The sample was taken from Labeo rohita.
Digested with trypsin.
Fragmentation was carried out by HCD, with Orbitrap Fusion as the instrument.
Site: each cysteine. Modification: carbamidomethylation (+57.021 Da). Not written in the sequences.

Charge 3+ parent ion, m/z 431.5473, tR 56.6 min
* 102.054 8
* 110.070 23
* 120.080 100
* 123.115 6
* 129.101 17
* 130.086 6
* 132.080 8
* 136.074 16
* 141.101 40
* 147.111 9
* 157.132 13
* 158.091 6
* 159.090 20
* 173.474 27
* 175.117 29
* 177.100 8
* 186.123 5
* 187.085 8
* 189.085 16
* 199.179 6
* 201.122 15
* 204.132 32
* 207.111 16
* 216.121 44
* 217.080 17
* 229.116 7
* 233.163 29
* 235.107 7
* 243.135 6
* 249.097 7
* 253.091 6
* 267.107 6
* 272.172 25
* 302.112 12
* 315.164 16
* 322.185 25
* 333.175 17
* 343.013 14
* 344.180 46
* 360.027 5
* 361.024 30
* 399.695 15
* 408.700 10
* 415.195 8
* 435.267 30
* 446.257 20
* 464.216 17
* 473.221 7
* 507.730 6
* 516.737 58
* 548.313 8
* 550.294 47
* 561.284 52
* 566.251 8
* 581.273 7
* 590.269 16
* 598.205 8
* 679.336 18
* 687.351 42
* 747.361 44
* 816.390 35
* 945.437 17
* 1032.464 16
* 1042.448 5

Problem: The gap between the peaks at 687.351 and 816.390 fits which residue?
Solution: Gap: 129.039 | Match: glutamate (E) | Residue mass: 129.043

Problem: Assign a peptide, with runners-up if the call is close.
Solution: IFSEEHDLFR, confident, 99%

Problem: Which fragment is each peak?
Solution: 175.117: y1, 322.185: y2, 435.267: y3, 550.294: y4, 687.351: y5, 344.180: y5++, 816.390: y6, 408.700: y6++, 945.437: y7, 473.221: y7++, 1032.464: y8, 516.737: y8++, 590.269: y9++, 158.091: y1-NH3, 399.695: y6-H2O++, 464.216: y7-H2O++, 507.730: y8-H2O++, 233.163: a2, 189.085: int. SE-CO, 201.122: int. DL-CO, 207.111: int. FS-CO, 217.080: int. SE, 229.116: int. DL, 235.107: int. FS, 249.097: int. EH-H2O, 253.091: int. HD, 267.107: int. EH, 102.054: imm E, 110.070: imm H, 120.080: imm F

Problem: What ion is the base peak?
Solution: m/z 120.080 is due to imm F, that is, the immonium ion of phenylalanine.